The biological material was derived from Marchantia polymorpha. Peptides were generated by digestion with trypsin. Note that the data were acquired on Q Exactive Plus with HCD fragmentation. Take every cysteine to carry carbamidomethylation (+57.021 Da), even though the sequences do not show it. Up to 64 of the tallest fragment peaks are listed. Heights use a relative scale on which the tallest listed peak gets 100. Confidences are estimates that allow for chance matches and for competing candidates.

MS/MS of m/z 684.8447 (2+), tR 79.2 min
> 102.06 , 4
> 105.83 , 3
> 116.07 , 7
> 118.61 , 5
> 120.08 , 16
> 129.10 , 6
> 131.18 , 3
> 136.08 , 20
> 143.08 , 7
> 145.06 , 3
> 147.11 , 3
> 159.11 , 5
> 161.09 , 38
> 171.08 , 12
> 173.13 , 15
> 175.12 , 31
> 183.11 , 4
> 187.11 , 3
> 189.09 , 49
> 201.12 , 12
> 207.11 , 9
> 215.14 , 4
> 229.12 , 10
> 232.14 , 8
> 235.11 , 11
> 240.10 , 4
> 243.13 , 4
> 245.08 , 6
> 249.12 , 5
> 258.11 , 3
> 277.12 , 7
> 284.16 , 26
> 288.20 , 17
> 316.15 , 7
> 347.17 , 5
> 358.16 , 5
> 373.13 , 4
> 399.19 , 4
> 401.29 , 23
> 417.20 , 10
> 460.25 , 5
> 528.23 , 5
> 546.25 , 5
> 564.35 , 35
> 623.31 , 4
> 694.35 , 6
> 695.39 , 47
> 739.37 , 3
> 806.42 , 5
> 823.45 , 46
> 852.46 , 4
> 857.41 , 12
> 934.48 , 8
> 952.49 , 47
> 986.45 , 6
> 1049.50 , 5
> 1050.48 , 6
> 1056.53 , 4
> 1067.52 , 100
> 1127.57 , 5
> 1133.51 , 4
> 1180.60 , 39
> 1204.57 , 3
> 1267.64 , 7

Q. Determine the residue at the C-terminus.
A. The residue is arginine (R).

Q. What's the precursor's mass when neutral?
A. 1367.675 Da, the result of (m/z minus 1.00728) times 2.

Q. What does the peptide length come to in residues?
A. The peptide has 11 residues.

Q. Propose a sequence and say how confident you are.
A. TSLDEQMYLLR
Match confidence: firm
Not ruled out: none in contention

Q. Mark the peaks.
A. 102.06 immonium E | 136.08 immonium Y | 161.09 a_2 | 171.08 b_2-H2O | 173.13 int SL-CO | 175.12 y_1 | 183.11 int SL-H2O | 189.09 b_2 | 201.12 int SL | 229.12 int LD | 240.10 int EQ-H2O | 245.08 int DE | 258.11 int EQ | 284.16 b_3-H2O | 288.20 y_2 | 316.15 int SLD | 358.16 int LDE | 373.13 int DEQ | 399.19 b_4-H2O | 401.29 y_3 | 417.20 b_4 | 528.23 b_5-H2O | 564.35 y_4 | 695.39 y_5 | 806.42 y_6-NH3 | 823.45 y_6 | 934.48 y_7-H2O | 952.49 y_7 | 1049.50 y_8-H2O | 1050.48 y_8-NH3 | 1067.52 y_8 | 1180.60 y_9 | 1267.64 y_10

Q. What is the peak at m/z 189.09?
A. You are looking at b_2 at m/z 189.09, which corresponds to the first 2 residues (TS), charge 1+.